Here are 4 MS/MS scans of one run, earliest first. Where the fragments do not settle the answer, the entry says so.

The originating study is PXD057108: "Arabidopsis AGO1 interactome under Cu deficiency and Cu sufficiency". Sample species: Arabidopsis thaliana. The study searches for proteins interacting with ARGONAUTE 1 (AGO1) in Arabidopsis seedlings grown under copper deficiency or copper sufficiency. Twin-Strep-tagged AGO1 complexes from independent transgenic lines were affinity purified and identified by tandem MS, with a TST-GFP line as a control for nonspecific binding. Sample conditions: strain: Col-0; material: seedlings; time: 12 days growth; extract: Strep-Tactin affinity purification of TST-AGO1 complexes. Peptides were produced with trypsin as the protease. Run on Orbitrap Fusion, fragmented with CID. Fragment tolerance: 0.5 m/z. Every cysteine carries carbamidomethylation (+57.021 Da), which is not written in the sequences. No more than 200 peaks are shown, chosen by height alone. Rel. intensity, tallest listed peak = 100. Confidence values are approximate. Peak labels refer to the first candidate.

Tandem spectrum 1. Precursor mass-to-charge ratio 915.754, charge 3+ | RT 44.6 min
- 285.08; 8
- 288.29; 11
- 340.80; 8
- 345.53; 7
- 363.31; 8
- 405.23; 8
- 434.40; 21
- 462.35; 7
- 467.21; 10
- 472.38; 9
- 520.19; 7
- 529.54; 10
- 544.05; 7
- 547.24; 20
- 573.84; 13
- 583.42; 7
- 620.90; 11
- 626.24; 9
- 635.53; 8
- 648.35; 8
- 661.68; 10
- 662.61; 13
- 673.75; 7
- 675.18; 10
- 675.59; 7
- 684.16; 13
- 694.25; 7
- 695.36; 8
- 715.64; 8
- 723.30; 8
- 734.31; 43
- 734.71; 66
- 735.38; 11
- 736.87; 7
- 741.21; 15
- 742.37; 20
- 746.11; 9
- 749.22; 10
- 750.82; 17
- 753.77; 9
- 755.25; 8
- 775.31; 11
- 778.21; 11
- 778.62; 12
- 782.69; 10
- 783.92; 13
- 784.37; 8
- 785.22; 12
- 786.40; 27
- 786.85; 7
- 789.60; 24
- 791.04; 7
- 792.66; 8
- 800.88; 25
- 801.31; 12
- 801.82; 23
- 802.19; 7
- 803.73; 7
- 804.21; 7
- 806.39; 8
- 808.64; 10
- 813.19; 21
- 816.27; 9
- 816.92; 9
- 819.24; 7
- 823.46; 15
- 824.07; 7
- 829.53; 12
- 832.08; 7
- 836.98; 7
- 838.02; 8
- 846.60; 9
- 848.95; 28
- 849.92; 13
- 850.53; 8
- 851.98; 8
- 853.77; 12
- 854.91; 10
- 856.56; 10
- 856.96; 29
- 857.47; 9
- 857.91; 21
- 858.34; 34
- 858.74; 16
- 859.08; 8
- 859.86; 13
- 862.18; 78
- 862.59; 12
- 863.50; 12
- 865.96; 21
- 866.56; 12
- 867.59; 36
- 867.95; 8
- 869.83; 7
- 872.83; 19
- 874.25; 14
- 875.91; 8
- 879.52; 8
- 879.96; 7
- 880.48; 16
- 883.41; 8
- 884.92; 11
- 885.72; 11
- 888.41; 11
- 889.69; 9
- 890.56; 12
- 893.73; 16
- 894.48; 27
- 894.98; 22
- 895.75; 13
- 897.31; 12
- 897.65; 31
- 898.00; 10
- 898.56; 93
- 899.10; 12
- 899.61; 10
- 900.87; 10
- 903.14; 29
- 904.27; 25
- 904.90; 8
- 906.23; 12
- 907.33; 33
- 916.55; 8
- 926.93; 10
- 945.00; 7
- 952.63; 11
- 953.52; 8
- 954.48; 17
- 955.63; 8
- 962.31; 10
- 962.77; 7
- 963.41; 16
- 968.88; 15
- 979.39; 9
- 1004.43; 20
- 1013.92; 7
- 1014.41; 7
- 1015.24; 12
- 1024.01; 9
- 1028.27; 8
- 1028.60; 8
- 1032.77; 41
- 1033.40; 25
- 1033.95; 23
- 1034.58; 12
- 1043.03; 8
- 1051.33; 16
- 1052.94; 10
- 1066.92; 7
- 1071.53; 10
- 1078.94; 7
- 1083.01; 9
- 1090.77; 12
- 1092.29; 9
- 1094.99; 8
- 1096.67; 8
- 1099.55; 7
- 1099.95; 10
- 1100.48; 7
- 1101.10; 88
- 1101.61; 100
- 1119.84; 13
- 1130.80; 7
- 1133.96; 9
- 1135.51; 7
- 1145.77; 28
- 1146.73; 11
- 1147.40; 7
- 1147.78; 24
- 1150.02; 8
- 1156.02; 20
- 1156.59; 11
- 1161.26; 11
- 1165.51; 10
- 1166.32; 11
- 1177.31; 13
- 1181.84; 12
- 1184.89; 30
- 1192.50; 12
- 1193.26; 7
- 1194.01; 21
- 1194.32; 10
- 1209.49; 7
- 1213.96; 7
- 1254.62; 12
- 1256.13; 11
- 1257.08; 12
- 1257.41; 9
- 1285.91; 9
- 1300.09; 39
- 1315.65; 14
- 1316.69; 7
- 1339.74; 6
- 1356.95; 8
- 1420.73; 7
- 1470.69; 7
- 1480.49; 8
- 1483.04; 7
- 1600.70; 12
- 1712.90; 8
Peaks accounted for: y3 +ESK 363.31, y4 +A 434.40, y5 +L 547.24, y7 +QN 789.60, y9 +N(+0.98)E 1033.40, y13(2+) 695.36, y15(2+) +KE 824.07, y16(2+) +M(+15.99) 897.65, y20(2+) 1165.51, b7 823.46, b9 +EM(+15.99) 1099.55, b15 1712.90, b15(2+) 856.96, b18(2+) +N(+0.98)EQ 1043.03, b23(2+) 1300.09, b7-17 806.39, b10-18 1209.49, b13(2+) or y14-18(2+) 750.82, b19(2+) or y19-18(2+) 1099.95, b20(2+) or y20-18(2+) 1156.59
Peptide call: EGNDLYMEM(+15.99)KESGVIN(+0.98)EQNLAESK
Assignment confidence: very low, 25%
Other contenders: EGNDLYMEM(+15.99)KESGVIN(+0.98)EQNIAESK - very low, 25%; EGNDLYMEM(+15.99)KESGVINEQNLAESK at M+1 - very low, 15%; EGNDLYMEM(+15.99)KESGVINEQN(+0.98)LAESK - very low, 15%
Neutral mass: 2744.240 Da

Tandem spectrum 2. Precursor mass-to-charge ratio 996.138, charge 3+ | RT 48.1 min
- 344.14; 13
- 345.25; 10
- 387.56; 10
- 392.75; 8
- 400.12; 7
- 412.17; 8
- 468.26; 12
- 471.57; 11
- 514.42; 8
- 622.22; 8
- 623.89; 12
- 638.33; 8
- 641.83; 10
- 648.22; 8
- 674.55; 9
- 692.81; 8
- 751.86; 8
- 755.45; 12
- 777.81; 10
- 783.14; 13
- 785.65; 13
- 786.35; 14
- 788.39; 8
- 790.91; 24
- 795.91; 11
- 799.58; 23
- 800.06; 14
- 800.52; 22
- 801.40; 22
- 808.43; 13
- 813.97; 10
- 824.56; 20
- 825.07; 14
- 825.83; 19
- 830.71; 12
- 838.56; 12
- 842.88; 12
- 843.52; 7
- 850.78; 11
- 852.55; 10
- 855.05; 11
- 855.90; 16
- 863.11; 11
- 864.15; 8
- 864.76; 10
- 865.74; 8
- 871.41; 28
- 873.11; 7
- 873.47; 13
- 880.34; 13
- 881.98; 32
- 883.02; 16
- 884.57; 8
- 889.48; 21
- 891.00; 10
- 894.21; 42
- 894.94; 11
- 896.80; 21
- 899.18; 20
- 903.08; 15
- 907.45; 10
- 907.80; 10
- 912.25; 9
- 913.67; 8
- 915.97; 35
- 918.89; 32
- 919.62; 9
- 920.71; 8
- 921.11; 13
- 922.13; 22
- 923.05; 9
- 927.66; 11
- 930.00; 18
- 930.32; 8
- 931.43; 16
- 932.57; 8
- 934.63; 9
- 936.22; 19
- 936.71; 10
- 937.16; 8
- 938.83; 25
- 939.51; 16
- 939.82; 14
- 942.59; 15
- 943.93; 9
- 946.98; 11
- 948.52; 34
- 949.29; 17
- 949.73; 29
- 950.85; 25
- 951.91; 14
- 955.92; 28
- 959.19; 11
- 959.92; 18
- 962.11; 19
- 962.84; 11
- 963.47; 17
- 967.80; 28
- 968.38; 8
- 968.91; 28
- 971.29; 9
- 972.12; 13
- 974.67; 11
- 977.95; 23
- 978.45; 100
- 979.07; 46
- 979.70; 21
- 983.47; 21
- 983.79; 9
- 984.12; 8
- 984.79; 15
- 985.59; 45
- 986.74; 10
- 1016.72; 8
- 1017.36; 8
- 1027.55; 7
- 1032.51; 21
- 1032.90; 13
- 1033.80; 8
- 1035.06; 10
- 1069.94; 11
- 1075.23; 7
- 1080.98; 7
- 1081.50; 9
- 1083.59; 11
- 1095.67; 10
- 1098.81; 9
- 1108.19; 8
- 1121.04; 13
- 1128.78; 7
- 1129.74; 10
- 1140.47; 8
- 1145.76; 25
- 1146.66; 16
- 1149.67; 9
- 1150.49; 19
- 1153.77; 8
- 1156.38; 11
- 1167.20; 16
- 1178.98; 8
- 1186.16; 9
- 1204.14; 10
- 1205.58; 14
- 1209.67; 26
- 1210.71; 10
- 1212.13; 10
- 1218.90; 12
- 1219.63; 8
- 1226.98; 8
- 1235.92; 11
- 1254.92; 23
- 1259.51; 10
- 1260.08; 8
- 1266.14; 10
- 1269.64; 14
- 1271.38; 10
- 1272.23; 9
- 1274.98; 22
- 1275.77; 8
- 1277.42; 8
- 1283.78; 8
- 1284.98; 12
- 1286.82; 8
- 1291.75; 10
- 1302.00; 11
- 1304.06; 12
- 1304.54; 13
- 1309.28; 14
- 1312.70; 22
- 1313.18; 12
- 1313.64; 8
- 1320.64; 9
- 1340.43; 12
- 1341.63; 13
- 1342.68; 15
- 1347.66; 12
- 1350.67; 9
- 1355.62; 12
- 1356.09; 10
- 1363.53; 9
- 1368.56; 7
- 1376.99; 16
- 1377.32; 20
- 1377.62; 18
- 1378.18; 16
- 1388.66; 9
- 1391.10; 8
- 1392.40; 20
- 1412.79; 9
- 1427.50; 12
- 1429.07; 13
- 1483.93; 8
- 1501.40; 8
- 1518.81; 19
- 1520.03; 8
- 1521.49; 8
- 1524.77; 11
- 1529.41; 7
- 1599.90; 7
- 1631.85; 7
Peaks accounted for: no ion series assigned
Peptide call: unassigned
Neutral mass: 2985.392 Da

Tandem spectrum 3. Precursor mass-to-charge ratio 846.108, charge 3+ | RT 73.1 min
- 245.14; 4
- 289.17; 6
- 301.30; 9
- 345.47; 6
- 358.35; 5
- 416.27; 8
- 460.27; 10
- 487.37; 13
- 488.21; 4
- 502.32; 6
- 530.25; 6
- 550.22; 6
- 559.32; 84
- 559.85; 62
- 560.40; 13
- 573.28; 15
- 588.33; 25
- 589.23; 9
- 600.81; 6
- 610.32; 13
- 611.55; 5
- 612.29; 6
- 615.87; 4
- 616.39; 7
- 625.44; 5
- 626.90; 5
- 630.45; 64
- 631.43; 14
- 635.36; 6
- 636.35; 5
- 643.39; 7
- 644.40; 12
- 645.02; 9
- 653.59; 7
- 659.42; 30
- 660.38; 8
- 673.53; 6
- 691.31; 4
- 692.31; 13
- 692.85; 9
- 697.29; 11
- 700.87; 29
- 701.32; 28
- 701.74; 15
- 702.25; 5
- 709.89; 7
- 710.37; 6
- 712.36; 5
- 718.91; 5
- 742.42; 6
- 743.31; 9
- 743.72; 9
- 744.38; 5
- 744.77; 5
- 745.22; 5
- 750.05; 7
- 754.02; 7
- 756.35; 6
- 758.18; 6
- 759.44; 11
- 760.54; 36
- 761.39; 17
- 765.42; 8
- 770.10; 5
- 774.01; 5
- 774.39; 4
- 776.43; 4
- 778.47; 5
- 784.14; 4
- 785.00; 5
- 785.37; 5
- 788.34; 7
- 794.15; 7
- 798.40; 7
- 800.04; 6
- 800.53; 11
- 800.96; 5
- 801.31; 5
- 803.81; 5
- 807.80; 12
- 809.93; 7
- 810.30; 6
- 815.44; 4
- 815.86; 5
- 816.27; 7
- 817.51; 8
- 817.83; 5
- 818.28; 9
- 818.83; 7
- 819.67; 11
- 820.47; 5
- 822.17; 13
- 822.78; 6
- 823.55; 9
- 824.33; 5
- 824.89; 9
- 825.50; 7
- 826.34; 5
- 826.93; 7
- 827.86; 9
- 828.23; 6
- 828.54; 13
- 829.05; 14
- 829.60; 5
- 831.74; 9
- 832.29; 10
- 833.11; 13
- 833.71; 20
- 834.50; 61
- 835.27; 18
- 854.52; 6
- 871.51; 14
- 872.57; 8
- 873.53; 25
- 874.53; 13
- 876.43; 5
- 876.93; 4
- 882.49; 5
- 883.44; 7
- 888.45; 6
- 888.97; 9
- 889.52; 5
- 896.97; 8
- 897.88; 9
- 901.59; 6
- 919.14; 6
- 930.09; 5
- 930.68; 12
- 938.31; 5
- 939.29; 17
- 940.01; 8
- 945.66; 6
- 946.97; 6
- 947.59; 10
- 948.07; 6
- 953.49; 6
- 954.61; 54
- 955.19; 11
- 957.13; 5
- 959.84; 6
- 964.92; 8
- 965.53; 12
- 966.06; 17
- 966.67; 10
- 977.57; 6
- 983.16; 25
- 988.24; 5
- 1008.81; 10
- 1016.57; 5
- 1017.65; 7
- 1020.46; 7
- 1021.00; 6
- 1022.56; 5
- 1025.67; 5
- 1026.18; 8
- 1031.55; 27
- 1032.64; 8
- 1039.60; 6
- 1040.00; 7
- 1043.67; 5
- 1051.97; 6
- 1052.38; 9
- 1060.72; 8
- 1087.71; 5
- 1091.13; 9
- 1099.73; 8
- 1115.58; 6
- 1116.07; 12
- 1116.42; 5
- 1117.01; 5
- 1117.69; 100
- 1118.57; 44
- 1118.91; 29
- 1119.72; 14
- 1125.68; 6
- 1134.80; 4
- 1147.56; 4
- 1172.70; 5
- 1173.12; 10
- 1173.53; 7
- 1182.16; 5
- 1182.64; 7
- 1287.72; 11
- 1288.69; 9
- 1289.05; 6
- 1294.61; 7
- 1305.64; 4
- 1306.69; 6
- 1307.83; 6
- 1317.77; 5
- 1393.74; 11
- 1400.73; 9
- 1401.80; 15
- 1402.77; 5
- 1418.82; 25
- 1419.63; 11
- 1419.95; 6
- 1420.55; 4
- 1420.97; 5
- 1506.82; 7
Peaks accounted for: y3 +GPK 301.30, y4 +D 416.27, y5 +A 487.37, y6 +T 588.33, y7 +A 659.42, y8 +T 760.54, y9 +I 873.53, y11 +PF 1117.69, y11(2+) 559.32, y13 +SL 1317.77, y16(2+) +TN(+0.98)M 833.11, y17(2+) +Q 896.97, y18(2+) +T 947.59, y21(2+) +SSL 1091.13, b6 643.39, b12 1306.69, y8-18 742.42, b6-18 625.44, b8-18 854.52, b12-18(2+) 645.02, b13-18 1401.80, b17-18(2+) 930.68, b18-18(2+) 966.06, y5 M+1 488.21, y6 M+1 589.23, y7 M+1 660.38, y8 M+1 761.39, y9 M+1 874.53, y11 M+1 1118.57, b12 M+1 1307.83
Peptide call: IELSSLTQTN(+0.98)MSLPFITATADGPK
Assignment confidence: moderate, 75%
Other contenders: IELSSLTQ(+0.98)TNMSLPFITATADGPK - very low, 5%; IELSSLTQTNMSLPFITATADGPK at M+1 - very low, 5%
Neutral mass: 2535.302 Da

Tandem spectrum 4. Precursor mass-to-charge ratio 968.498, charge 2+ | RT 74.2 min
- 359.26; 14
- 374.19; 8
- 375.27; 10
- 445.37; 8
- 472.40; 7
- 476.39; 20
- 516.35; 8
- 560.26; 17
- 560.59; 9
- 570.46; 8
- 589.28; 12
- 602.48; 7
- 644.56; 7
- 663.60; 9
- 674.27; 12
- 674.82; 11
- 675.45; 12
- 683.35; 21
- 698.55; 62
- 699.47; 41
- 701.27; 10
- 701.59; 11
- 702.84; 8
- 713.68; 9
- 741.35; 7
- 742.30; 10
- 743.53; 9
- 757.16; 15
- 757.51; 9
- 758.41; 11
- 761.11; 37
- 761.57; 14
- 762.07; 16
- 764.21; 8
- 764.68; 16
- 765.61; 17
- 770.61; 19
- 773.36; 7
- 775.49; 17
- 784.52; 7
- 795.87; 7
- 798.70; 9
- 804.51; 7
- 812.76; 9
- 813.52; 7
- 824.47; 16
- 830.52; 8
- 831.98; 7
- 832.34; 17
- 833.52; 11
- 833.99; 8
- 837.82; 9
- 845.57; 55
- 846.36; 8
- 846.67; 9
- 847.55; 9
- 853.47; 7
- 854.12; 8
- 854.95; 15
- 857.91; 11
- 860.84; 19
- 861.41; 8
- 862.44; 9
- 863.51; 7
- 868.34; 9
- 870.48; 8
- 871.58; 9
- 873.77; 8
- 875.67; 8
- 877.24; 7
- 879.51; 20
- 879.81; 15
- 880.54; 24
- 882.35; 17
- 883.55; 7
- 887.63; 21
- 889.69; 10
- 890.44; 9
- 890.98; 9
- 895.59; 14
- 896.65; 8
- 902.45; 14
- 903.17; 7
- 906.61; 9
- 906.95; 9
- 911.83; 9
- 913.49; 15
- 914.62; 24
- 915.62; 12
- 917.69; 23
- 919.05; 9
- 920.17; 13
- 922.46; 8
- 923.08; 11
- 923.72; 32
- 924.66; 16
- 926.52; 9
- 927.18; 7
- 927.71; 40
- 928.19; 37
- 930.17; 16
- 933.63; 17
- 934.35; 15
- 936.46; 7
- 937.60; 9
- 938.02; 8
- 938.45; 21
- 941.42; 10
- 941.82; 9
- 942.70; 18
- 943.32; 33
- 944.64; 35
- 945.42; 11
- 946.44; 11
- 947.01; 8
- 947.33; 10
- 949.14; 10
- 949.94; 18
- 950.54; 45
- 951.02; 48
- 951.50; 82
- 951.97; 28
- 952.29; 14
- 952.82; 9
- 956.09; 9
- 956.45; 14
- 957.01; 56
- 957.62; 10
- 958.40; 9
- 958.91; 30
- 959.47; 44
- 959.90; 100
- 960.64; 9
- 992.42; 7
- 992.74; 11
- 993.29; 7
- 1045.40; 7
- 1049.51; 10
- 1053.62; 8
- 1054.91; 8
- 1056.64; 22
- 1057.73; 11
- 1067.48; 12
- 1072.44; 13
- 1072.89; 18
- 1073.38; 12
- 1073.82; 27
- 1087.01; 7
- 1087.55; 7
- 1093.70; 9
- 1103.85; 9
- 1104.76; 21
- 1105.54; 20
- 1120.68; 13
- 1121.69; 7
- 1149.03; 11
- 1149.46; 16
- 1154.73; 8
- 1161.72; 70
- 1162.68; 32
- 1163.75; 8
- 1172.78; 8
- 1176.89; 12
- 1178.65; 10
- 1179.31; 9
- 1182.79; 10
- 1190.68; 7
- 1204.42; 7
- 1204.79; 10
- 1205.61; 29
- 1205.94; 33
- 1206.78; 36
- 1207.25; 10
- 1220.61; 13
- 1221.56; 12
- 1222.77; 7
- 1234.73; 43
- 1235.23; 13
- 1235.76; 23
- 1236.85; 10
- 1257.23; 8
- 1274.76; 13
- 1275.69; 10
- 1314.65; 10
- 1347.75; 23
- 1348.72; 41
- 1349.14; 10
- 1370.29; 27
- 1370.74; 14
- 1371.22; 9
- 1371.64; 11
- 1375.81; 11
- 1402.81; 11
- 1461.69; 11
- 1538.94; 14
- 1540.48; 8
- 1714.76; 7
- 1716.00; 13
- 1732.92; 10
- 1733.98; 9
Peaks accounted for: y4 445.37, y5 +D 560.26, y7 +GF 764.21, y8 +D 879.51, y9 +L 992.42, y10 +Q 1120.68, y11 +N 1234.73, y12 +L 1347.75, b6 701.59, b8 +NQ 943.32, b9 +L 1056.64, b12 +DGF 1375.81, b6-18 683.35, b10-17 1154.73, b15-17 1714.76, parent-18(2+) 959.47, parent-17(2+) 959.90, b9 M+1 1057.73, y10 M+1 1121.69
Peptide call: TLMELLNQLDGFDQLGK at M+1
Assignment confidence: moderate, 65%
Other contenders: TLMELLN(+0.98)QLDGFDQLGK - very low, 15%; TLMELLNQ(+0.98)LDGFDQLGK - very low, 10%
Neutral mass: 1934.981 Da (M+1 peak)